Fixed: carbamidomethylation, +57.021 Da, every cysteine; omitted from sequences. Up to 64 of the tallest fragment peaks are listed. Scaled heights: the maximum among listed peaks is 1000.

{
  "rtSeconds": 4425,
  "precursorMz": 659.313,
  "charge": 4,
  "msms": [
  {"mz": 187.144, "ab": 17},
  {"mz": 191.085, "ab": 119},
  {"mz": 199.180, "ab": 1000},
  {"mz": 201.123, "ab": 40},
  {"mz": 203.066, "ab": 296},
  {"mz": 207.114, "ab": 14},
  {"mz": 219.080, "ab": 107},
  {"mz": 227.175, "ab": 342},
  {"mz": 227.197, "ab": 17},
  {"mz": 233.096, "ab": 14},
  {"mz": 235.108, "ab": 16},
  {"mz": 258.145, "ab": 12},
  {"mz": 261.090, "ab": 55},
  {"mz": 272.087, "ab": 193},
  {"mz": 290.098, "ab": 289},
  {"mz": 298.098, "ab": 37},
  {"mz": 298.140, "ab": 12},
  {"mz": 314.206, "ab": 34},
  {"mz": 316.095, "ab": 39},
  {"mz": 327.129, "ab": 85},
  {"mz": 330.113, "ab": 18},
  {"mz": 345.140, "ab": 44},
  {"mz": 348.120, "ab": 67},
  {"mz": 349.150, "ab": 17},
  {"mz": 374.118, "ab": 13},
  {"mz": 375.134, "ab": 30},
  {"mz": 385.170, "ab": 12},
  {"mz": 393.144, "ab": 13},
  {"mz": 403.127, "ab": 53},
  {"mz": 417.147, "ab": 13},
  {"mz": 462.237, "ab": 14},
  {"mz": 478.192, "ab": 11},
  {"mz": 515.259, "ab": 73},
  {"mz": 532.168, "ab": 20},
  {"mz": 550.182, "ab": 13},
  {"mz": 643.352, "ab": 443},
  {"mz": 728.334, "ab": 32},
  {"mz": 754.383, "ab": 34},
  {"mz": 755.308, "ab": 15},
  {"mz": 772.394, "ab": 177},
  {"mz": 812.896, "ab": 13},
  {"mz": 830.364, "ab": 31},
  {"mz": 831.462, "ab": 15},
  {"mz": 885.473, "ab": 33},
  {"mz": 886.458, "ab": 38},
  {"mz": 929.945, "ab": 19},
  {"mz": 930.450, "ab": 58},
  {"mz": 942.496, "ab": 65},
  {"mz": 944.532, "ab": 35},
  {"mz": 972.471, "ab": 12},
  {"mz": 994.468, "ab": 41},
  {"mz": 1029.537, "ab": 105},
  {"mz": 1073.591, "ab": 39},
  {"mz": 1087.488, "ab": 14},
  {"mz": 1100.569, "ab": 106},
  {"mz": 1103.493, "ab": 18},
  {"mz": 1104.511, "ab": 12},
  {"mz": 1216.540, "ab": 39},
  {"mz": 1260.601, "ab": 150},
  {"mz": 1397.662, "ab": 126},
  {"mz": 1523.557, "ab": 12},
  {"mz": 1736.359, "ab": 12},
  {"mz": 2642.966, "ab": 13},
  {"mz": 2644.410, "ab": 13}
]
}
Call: LLSDSMESFNIHCASGIEPNREK, probability 99%
Matched intensity: 82%
Protein match: Fumarate hydratase class II (fumC, O25883)
Protein positions: 374-396
Protein's organism: Helicobacter pylori
Neutral mass: 2633.223 Da
Order not shown by the fragments: D4-M6, S8-F9, N10-I11, P19-K23
Annotation: 191.085 (internal SM-CO), 199.180 (a2), 201.123 (internal LS), 203.066 (internal SD), 207.114 (internal SF-CO), 219.080 (internal SM), 227.175 (b2), 233.096 (internal ME-CO), 235.108 (internal SF), 258.145 (y2-H2O), 261.090 (internal ME), 272.087 (internal SDS-H2O), 290.098 (internal SDS), 298.098 (internal HC), 314.206 (b3), 330.113 (internal SME-H2O), 348.120 (internal SME), 349.150 (internal SFN), 462.237 (internal SFNI), 478.192 (internal ESFN), 643.352 (y5), 754.383 (y6-H2O), 772.394 (y6), 812.896 (y14++), 885.473 (y7), 929.945 (y16++), 942.496 (y8), 994.468 (y17++), 1029.537 (y9), 1100.569 (y10), 1260.601 (y11), 1397.662 (y12)

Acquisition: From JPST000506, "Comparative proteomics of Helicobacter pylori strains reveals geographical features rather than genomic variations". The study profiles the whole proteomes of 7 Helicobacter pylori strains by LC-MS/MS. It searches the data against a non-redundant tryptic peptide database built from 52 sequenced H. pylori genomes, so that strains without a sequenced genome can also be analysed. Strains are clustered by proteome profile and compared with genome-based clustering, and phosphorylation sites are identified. Experimental condition: organism: Helicobacter pylori. Enzyme: trypsin.